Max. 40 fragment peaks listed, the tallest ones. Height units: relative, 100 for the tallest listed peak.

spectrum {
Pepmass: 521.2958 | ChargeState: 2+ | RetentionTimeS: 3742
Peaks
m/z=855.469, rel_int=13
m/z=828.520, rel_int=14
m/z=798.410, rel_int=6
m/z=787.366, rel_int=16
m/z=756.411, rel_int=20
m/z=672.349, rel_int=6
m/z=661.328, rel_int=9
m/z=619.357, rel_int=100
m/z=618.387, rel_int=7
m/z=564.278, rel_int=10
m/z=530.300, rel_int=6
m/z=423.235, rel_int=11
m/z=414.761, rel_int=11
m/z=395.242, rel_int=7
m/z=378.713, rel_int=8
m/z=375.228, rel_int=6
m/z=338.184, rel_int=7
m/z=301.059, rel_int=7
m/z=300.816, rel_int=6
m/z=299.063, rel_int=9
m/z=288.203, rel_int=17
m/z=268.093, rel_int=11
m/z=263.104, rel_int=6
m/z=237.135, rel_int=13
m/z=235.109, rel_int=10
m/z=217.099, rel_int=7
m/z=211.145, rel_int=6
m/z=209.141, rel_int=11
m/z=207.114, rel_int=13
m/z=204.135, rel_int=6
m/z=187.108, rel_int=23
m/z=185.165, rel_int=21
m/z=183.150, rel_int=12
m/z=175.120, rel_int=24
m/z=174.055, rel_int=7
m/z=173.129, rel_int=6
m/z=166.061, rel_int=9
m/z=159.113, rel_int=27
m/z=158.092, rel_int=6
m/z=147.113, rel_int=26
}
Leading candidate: SVVHPFLSR (confidence 99%)
Formula: C48H76N14O12 | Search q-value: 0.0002 | Observed mass: 1040.577 Da
Ions assigned: 158.092 = y1-NH3; 159.113 = a2; 175.120 = y1; 187.108 = b2; 209.141 = VH-CO internal; 237.135 = VH internal; 378.713 = y6^2; 395.242 = a4; 423.235 = b4; 619.357 = y5; 756.411 = y6

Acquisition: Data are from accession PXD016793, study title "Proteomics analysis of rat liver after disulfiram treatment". The sample comes from Rattus norvegicus. Sample conditions: strain: Sprague-Dawley; material: liver; treatment: disulfiram; dose: 100 mg/kg body weight; medium: standard diet; time: 12 weeks. Proteins were subjected to digestion with trypsin. The instrument in this experiment was Q Exactive; ions were fragmented by HCD.